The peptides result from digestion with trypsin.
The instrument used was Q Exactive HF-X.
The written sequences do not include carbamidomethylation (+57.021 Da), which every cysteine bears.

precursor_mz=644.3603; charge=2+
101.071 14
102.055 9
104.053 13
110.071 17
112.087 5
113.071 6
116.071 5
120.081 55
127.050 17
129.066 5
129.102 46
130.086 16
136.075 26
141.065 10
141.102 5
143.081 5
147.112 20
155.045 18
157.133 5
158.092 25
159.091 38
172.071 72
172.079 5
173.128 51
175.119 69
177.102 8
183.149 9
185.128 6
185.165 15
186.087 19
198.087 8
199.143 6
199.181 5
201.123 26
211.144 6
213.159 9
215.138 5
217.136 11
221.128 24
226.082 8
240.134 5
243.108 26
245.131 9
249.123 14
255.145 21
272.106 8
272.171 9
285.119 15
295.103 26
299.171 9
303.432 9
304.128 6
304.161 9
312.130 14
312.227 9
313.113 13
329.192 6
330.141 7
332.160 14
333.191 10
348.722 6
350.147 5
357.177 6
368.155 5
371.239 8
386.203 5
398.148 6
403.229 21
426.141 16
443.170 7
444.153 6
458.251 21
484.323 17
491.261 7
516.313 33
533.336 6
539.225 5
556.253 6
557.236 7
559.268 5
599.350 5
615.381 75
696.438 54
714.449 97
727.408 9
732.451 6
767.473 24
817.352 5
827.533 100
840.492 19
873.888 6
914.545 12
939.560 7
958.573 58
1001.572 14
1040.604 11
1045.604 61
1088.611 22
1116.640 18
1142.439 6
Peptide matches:
  GNASMLVVLVER, near certain, 99%
Mods: none
Backbone bonds with an ion: 10 of 11
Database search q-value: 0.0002
Order not shown by the fragments: G1-N2
Explained peaks:
* 175.119 = y1
* 304.161 = y2
* 403.229 = y3
* 516.313 = y4
* 615.381 = y5
* 714.449 = y6
* 827.533 = y7
* 958.573 = y8
* 1045.604 = y9
* 1116.640 = y10
* 172.071 = b2
* 243.108 = b3
* 330.141 = b4
* 158.092 = y1-17
* 386.203 = y3-17
* 696.438 = y6-18
* 348.722 = y6-18^2
* 155.045 = b2-17
* 226.082 = b3-17
* 312.130 = b4-18
* 313.113 = b4-17
* 443.170 = b5-18
* 444.153 = b5-17
* 556.253 = b6-18
* 557.236 = b6-17
* 185.165 = LV-28 internal
* 186.087 = NA internal
* 199.143 = VV internal
* 213.159 = LV internal
* 217.136 = ML-28 internal
* 245.131 = ML internal
* 312.227 = LVV internal
* 102.055 = immonium E
* 104.053 = immonium M
* 112.087 = immonium R-17